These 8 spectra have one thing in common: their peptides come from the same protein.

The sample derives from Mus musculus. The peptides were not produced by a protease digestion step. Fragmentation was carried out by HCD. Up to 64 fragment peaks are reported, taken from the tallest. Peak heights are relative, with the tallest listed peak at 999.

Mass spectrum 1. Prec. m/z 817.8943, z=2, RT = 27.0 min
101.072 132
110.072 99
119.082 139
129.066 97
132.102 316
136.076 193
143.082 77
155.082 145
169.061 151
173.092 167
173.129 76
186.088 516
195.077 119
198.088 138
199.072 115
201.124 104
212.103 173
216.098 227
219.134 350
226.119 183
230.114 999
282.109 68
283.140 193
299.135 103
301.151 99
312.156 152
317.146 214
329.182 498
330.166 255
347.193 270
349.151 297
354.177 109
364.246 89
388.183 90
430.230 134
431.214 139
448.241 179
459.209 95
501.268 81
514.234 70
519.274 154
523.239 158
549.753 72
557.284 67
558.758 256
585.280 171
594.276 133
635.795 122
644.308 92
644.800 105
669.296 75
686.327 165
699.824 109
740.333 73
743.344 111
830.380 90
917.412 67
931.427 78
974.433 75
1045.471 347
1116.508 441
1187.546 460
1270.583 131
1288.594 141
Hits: {"GQYVHTGSSGAAATQSL": "99%"}
What each peak is:
- 101.072: immonium Q
- 110.072: immonium H
- 129.066: internal GA
- 132.102: y_1
- 136.076: immonium Y
- 143.082: internal AA
- 155.082: internal AT-H2O
- 169.061: b_2-NH3
- 173.092: internal AT
- 186.088: b_2
- 198.088: internal QS-H2O
- 201.124: y_2-H2O
- 212.103: internal TQ-H2O
- 216.098: internal QS
- 219.134: y_2
- 230.114: internal TQ
- 283.140: internal ATQ-H2O
- 299.135: internal TQS-H2O
- 301.151: internal ATQ
- 317.146: internal TQS
- 329.182: y_3-H2O
- 330.166: y_3-NH3
- 347.193: y_3
- 349.151: b_3
- 388.183: internal ATQS
- 430.230: y_4-H2O
- 431.214: y_4-NH3
- 448.241: y_4
- 459.209: b_9++
- 501.268: y_5-H2O
- 514.234: b_11-H2O++
- 519.274: y_5
- 523.239: b_11++
- 549.753: b_12-H2O++
- 557.284: a_5
- 558.758: b_12++
- 585.280: b_5
- 594.276: b_13++
- 635.795: b_14-H2O++
- 644.800: b_14++
- 669.296: b_6-NH3
- 686.327: b_6
- 699.824: b_15-H2O++
- 743.344: b_7
- 830.380: b_8
- 917.412: b_9
- 974.433: b_10
- 1045.471: b_11
- 1116.508: b_12
- 1187.546: b_13
- 1270.583: b_14-H2O
- 1288.594: b_14

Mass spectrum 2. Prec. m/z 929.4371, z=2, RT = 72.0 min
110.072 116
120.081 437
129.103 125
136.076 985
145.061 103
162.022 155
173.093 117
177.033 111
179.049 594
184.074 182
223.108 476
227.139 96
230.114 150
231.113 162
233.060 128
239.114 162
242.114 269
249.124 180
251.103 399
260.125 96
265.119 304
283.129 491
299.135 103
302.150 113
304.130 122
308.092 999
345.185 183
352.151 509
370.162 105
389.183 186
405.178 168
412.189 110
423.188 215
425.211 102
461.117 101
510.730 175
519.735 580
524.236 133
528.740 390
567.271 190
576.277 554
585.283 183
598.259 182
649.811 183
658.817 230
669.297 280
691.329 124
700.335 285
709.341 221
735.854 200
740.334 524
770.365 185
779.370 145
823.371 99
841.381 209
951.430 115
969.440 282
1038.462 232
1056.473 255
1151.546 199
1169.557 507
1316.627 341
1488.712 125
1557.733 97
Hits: {"HTGSSGAAATQSLFTASYT": "99%"}
What each peak is:
- 110.072: immonium H
- 120.081: immonium F
- 136.076: immonium Y
- 145.061: internal GS
- 173.093: internal AT
- 223.108: internal SY-CO
- 230.114: internal TQ
- 231.113: internal FT-H2O
- 239.114: b_2
- 242.114: internal TAS-H2O
- 249.124: internal FT
- 251.103: internal SY
- 260.125: internal TAS
- 265.119: y_2-H2O
- 283.129: y_2
- 352.151: y_3-H2O
- 370.162: y_3
- 412.189: b_10-H2O++
- 423.188: y_4-H2O
- 519.735: b_12-H2O++
- 524.236: y_5-H2O
- 528.740: b_12++
- 576.277: b_13-H2O++
- 585.283: b_13++
- 598.259: b_7
- 649.811: b_14-H2O++
- 658.817: b_14++
- 669.297: b_8
- 700.335: b_15-H2O++
- 709.341: b_15++
- 735.854: b_16-H2O++
- 740.334: b_9
- 779.370: b_17-H2O++
- 823.371: b_10-H2O
- 841.381: b_10
- 951.430: b_11-H2O
- 969.440: b_11
- 1038.462: b_12-H2O
- 1056.473: b_12
- 1151.546: b_13-H2O
- 1169.557: b_13
- 1316.627: b_14
- 1488.712: b_16
- 1557.733: b_17-H2O

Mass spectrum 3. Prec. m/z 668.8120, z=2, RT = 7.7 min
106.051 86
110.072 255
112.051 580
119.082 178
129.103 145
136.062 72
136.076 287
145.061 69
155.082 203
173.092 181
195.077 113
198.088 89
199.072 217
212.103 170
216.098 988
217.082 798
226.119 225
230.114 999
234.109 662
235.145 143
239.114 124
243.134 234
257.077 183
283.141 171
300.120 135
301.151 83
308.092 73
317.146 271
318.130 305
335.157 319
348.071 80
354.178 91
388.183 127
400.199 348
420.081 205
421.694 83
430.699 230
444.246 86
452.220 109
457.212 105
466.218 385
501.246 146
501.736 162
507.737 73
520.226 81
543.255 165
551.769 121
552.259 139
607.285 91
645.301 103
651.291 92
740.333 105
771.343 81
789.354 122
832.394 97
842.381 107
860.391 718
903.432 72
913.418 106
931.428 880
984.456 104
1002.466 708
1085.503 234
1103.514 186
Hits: {"YVHTGSSGAAATQS": "99%"}
What each peak is:
- 106.051: y_1
- 110.072: immonium H
- 136.076: immonium Y
- 145.061: internal GS
- 155.082: internal AT-H2O
- 173.092: internal AT
- 212.103: internal TQ-H2O
- 216.098: y_2-H2O
- 217.082: y_2-NH3
- 230.114: internal TQ
- 234.109: y_2
- 235.145: a_2
- 239.114: internal HT
- 283.141: internal ATQ-H2O
- 301.151: internal ATQ
- 317.146: y_3-H2O
- 318.130: y_3-NH3
- 335.157: y_3
- 388.183: y_4-H2O
- 400.199: b_3
- 421.694: b_9-H2O++
- 430.699: b_9++
- 457.212: b_10-H2O++
- 466.218: b_10++
- 501.246: b_4
- 501.736: b_11++
- 543.255: b_12-H2O++
- 552.259: b_12++
- 607.285: b_13-H2O++
- 645.301: b_6
- 771.343: b_8-H2O
- 789.354: b_8
- 832.394: a_9
- 842.381: b_9-H2O
- 860.391: b_9
- 903.432: a_10
- 913.418: b_10-H2O
- 931.428: b_10
- 984.456: b_11-H2O
- 1002.466: b_11
- 1085.503: b_12-H2O
- 1103.514: b_12

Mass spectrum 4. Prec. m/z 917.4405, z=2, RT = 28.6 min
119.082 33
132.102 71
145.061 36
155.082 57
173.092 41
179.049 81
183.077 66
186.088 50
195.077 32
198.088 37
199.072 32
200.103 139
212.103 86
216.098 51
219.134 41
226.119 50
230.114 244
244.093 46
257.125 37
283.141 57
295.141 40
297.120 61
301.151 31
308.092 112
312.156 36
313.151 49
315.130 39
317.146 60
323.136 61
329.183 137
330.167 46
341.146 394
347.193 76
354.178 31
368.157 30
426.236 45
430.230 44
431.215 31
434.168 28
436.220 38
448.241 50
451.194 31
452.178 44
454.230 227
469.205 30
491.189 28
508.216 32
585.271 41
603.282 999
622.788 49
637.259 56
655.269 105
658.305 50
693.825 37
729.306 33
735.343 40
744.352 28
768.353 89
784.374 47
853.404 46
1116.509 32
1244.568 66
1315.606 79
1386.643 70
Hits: {"AQGQYVHTGSSGAAATQSL": "99%"}
What each peak is:
- 132.102: y_1
- 183.077: b_2-NH3
- 198.088: internal SGA-H2O
- 200.103: b_2
- 216.098: internal SGA
- 219.134: y_2
- 257.125: b_3
- 283.141: internal ATQ-H2O
- 301.151: internal ATQ
- 317.146: internal TQS
- 329.183: y_3-H2O
- 330.167: y_3-NH3
- 347.193: y_3
- 368.157: b_4-NH3
- 430.230: y_4-H2O
- 431.215: y_4-NH3
- 448.241: y_4
- 622.788: b_13++
- 658.305: b_14++
- 693.825: b_15++
- 735.343: b_16-H2O++
- 744.352: b_16++
- 784.374: b_7
- 1116.509: b_11
- 1244.568: b_13
- 1315.606: b_14
- 1386.643: b_15

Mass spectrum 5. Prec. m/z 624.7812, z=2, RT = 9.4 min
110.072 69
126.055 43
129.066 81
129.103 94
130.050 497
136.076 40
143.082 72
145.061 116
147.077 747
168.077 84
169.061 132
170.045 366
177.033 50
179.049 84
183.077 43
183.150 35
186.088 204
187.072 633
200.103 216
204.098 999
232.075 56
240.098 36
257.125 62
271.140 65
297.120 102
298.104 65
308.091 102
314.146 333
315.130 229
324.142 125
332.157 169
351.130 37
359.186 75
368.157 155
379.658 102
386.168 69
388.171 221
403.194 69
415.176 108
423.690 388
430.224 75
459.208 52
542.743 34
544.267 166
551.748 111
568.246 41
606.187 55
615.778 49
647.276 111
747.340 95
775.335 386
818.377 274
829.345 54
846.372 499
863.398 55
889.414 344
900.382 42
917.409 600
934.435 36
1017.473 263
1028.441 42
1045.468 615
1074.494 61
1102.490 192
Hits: {"RAMANCQAAQGQ": "99%"}
What each peak is:
- 129.066: y_1-H2O
- 130.050: y_1-NH3
- 143.082: internal AA
- 147.077: y_1
- 186.088: y_2-H2O
- 187.072: y_2-NH3
- 200.103: internal QA
- 204.098: y_2
- 232.075: internal CQ
- 257.125: internal AQG
- 271.140: internal QAA
- 314.146: y_3-H2O
- 315.130: y_3-NH3
- 324.142: b_6++
- 332.157: y_3
- 359.186: b_3
- 379.658: b_7-NH3++
- 386.168: y_4-NH3
- 388.171: b_7++
- 403.194: y_4
- 415.176: b_8-NH3++
- 423.690: b_8++
- 430.224: b_4
- 459.208: b_9++
- 542.743: b_11-H2O++
- 544.267: b_5
- 551.748: b_11++
- 615.778: parent-H2O++
- 647.276: b_6
- 747.340: a_7
- 775.335: b_7
- 818.377: a_8
- 829.345: b_8-NH3
- 846.372: b_8
- 889.414: a_9
- 900.382: b_9-NH3
- 917.409: b_9
- 1017.473: a_10
- 1028.441: b_10-NH3
- 1045.468: b_10
- 1074.494: a_11
- 1102.490: b_11

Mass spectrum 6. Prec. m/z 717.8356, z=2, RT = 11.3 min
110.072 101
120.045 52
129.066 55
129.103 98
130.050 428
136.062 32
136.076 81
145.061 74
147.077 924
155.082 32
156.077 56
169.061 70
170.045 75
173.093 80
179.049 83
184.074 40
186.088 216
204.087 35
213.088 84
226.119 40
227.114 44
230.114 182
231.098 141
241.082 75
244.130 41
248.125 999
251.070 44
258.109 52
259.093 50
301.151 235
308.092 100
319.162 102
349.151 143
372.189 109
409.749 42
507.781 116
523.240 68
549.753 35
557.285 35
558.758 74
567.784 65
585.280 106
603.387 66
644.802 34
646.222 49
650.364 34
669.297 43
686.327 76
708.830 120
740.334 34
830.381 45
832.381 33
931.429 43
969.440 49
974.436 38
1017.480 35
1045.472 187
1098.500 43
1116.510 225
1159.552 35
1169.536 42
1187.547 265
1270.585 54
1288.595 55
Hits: {"GQYVHTGSSGAAATQ": "99%"}
What each peak is:
- 110.072: immonium H
- 129.066: y_1-H2O
- 130.050: y_1-NH3
- 136.076: immonium Y
- 145.061: internal GS
- 147.077: y_1
- 155.082: internal AT-H2O
- 169.061: b_2-NH3
- 173.093: internal AT
- 186.088: b_2
- 226.119: internal AAT-H2O
- 230.114: y_2-H2O
- 231.098: y_2-NH3
- 244.130: internal AAT
- 248.125: y_2
- 301.151: y_3-H2O
- 319.162: y_3
- 349.151: b_3
- 372.189: y_4-H2O
- 523.240: b_11++
- 549.753: b_12-H2O++
- 557.285: a_5
- 558.758: b_12++
- 585.280: b_5
- 644.802: b_14++
- 669.297: b_6-NH3
- 686.327: b_6
- 708.830: parent-H2O++
- 830.381: b_8
- 832.381: y_10-H2O
- 969.440: y_11-H2O
- 974.436: b_10
- 1017.480: a_11
- 1045.472: b_11
- 1098.500: b_12-H2O
- 1116.510: b_12
- 1159.552: a_13
- 1169.536: b_13-H2O
- 1187.547: b_13
- 1270.585: b_14-H2O
- 1288.595: b_14

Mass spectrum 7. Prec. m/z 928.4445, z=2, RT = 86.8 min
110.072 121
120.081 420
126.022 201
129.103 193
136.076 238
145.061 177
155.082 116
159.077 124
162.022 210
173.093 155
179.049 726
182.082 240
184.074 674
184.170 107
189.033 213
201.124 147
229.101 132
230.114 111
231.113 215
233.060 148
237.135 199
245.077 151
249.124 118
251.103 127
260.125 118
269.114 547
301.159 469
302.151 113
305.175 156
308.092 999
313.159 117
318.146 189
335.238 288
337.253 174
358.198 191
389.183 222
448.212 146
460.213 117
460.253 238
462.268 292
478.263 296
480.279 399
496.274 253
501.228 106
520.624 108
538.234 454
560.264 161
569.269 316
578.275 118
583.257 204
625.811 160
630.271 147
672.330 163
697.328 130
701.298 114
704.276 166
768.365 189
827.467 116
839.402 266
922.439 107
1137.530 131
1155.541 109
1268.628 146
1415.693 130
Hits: {"VHTGSSGAAATQSLFTASY": "99%"}
What each peak is:
- 110.072: immonium H
- 120.081: immonium F
- 136.076: immonium Y
- 182.082: y_1
- 237.135: b_2
- 251.103: y_2-H2O
- 260.125: internal TAS
- 269.114: y_2
- 569.269: b_6
- 578.275: b_13++
- 625.811: b_14-H2O++
- 697.328: b_8
- 768.365: b_9
- 839.402: b_10
- 922.439: b_11-H2O
- 1137.530: b_13-H2O
- 1155.541: b_13
- 1268.628: b_14
- 1415.693: b_15

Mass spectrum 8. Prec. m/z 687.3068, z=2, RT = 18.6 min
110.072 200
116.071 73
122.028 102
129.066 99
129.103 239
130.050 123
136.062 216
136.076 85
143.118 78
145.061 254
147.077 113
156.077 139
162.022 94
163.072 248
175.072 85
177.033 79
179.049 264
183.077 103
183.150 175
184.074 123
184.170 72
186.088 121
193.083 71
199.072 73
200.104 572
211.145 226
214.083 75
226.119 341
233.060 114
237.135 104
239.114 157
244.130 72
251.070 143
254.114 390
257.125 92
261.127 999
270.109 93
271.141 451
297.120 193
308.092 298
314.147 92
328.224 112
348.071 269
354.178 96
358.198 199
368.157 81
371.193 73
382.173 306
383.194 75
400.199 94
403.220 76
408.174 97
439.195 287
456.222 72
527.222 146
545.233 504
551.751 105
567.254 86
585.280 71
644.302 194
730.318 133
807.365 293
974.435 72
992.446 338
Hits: {"[-17.0265]-QAAQGQYVHTGSSG": "99%"}
What each peak is:
- 110.072: immonium H
- 136.076: immonium Y
- 145.061: y_2-H2O
- 163.072: y_2
- 183.077: b_2
- 226.119: a_3
- 254.114: b_3
- 257.125: internal AQG
- 271.141: internal AAQ
- 314.147: internal QGQ
- 354.178: a_4
- 382.173: b_4
- 400.199: internal YVH
- 408.174: y_5
- 439.195: b_5
- 527.222: y_6-H2O
- 545.233: y_6
- 551.751: y_11-H2O++
- 567.254: b_6
- 644.302: y_7
- 730.318: b_7
- 807.365: y_8
- 974.435: y_10-H2O
- 992.446: y_10

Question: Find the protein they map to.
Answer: Fructose-bisphosphate aldolase B (Aldob, Q91Y97).

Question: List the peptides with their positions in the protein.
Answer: RAMANCQAAQGQ (331-342), QAAQGQYVHTGSSG (337-350), AQGQYVHTGSSGAAATQSL (339-357), GQYVHTGSSGAAATQ (341-355), GQYVHTGSSGAAATQSL (341-357), YVHTGSSGAAATQS (343-356), VHTGSSGAAATQSLFTASY (344-362), HTGSSGAAATQSLFTASYT (345-363).

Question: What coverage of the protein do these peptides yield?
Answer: 9%, that is 33 of 364 residues.